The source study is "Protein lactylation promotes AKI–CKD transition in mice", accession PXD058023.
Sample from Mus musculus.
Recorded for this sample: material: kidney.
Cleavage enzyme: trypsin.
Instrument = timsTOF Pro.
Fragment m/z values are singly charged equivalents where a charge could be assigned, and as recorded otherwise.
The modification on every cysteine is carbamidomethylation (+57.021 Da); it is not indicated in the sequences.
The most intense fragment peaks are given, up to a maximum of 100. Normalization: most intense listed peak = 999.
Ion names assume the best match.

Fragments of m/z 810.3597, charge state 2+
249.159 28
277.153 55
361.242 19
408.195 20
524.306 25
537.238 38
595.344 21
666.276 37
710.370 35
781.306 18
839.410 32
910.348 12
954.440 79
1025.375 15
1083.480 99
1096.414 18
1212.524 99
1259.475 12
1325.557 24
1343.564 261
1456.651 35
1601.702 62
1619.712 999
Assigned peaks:
prec	1619.712
y10	1343.564
y8	1083.480
y9	1212.524
y7	954.440
b2	277.153
b4	537.238
b5	666.276
y5	710.370
y11	1456.651
y6	839.410
a2	249.159
y3	524.306
y10-H2O	1325.557
y4	595.344
b3	408.195
y2	361.242
b9	1096.414
b6	781.306
b8	1025.375
b7	910.348
b10	1259.475
Likeliest peptide: YLMEEDEDAYK[hydroxyisobutyryl]K (fairly confident, 90%)
Molecular formula: C71H106N14O27S
Theoretical neutral mass: 1618.7073 Da
Error: -1.5 ppm
Intensity explained: 97%
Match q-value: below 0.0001
Taxon: Mus musculus
Measured neutral mass: 1618.705 Da
Residues whose order the peaks leave open: K11-K12